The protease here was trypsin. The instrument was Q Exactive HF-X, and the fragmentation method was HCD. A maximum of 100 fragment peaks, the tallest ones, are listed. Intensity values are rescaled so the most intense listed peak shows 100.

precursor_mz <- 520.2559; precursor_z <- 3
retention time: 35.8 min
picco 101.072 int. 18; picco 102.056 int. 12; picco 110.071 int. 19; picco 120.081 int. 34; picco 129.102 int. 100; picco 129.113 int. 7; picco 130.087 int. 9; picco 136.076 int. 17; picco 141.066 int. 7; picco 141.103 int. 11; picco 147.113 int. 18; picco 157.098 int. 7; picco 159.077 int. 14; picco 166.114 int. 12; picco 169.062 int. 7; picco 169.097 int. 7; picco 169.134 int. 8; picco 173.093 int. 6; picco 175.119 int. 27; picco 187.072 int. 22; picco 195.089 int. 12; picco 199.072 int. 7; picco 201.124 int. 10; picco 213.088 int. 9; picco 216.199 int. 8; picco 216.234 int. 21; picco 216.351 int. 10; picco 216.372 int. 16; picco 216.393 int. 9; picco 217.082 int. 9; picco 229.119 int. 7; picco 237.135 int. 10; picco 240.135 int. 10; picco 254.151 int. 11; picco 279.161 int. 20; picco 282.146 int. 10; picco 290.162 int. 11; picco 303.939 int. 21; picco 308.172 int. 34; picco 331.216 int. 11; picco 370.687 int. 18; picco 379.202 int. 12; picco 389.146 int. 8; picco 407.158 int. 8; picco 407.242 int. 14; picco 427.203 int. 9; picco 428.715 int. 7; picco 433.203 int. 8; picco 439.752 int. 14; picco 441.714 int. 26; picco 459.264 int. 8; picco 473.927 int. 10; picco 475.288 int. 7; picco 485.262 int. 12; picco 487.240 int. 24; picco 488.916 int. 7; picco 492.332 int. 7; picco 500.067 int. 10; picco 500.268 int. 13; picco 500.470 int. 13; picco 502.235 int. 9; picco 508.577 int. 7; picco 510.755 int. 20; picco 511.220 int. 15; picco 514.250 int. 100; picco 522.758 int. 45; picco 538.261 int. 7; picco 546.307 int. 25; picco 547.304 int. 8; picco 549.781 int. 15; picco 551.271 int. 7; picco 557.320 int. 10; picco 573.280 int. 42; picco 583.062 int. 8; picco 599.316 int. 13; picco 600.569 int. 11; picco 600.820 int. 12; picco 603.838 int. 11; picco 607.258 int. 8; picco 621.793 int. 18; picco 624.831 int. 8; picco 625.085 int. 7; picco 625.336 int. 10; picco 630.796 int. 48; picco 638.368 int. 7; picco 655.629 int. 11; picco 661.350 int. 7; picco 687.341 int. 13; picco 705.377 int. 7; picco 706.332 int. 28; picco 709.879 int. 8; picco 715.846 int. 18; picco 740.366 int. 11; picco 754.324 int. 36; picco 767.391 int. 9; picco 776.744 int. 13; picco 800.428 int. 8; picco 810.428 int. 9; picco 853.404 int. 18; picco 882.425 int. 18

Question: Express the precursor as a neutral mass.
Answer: The expression (m/z − 1.00728) × 3 evaluates to 1557.746 Da.

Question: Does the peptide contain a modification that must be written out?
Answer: None to report.

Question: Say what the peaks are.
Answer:
175.12 y1
331.22 y2
166.11 y2^2
557.32 y4
279.16 y4^2
379.20 y6^2
487.24 y8^2
522.76 y9^2
573.28 y10^2
630.80 y11^2
687.34 y12^2
715.85 y13^2
740.37 y6-NH3
370.69 y6-NH3^2
621.79 y11-H2O^2
169.06 b2-NH3
282.15 b3-NH3
101.07 a1
514.25 precursor-H2O^3
102.06 Imm-E
129.11 Imm-R

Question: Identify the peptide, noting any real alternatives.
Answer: QGLDTASEAEPERR
Reliability: 0.99

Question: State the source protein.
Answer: Protein FAM83H (Fam83h, Q148V8), residues 555 to 568.